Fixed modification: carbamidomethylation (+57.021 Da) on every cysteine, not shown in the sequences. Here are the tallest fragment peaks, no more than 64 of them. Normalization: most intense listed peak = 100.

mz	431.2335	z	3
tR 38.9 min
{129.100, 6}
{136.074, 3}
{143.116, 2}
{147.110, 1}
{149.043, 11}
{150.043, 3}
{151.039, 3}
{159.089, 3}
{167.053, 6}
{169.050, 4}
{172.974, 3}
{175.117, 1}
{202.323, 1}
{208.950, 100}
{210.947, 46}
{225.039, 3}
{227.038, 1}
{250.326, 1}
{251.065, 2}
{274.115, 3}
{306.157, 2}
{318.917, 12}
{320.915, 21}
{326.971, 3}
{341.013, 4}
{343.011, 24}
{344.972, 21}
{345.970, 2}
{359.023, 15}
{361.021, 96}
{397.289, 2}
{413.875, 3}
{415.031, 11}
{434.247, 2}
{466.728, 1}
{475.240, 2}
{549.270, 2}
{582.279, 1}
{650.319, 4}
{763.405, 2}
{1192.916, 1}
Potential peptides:
1. KVDWLTDKMR	90%
Modifications: none
Monoisotopic mass: 1290.6754 Da
Mass error: +2.5 ppm
Intensity explained: 4%
Cleavages seen: 7 of 9
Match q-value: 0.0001
Observed mass: 1290.679 Da
Peaks accounted for:
- 175.117: y1
- 306.157: y2
- 434.247: y3
- 549.270: y4
- 650.319: y5
- 763.405: y6
- 475.240: y7 2+
- 466.728: y7-NH3 2+
- 159.089: Imm-W

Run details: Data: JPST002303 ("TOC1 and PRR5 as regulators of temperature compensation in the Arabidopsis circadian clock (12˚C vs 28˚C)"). Origin (species): Arabidopsis thaliana. Enzyme used for proteolysis: trypsin. The fragmentation method was HCD, and the measurements were made on Orbitrap Exploris 480.